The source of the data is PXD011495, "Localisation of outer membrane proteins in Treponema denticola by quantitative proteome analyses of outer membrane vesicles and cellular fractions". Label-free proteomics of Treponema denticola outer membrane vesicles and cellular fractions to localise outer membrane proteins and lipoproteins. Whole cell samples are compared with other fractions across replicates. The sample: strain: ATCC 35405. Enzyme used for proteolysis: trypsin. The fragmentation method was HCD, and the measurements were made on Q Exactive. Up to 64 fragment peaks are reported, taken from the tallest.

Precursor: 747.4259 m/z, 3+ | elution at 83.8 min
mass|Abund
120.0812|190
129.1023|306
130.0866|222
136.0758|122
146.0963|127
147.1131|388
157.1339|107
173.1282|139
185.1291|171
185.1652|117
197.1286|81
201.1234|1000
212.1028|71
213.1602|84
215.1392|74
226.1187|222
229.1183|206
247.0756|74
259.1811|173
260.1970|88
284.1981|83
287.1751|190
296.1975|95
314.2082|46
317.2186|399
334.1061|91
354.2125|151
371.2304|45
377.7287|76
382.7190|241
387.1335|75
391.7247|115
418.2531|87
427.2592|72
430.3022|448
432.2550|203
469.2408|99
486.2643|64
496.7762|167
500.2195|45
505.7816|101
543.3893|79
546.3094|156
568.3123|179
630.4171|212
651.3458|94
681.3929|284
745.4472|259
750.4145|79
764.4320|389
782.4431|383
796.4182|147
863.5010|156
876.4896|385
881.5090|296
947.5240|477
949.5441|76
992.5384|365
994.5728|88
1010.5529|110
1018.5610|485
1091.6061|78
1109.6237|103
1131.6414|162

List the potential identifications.
#1 DIPQKDVLTVLAAMDSILGIK	secure

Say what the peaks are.
129.1023 y1-H2O | 130.0866 y1-NH3 | 147.1131 y1 | 157.1339 int. LA-CO | 185.1291 int. LA | 185.1652 int. VL-CO | 197.1286 int. LT-H2O | 201.1234 a2 | 213.1602 int. VL | 215.1392 int. LT | 226.1187 int. PQ | 229.1183 b2 | 247.0756 int. MD | 260.1970 y2 | 284.1981 int. VLA | 296.1975 int. VLT-H2O | 314.2082 int. VLT | 317.2186 y3 | 334.1061 int. MDS | 354.2125 int. PQK | 371.2304 int. SILG | 430.3022 y4 | 469.2408 int. PQKD | 496.7762 b9-H2O(2+) | 505.7816 b9(2+) | 543.3893 y5 | 546.3094 b10-H2O(2+) | 568.3123 int. PQKDV | 630.4171 y6 | 681.3929 int. PQKDVL | 745.4472 y7 | 796.4182 b7 | 876.4896 y8 | 947.5240 y9 | 949.5441 y18-NH3(2+) | 992.5384 b9-H2O | 1010.5529 b9 | 1018.5610 y10 | 1091.6061 b10-H2O | 1109.6237 b10 | 1131.6414 y11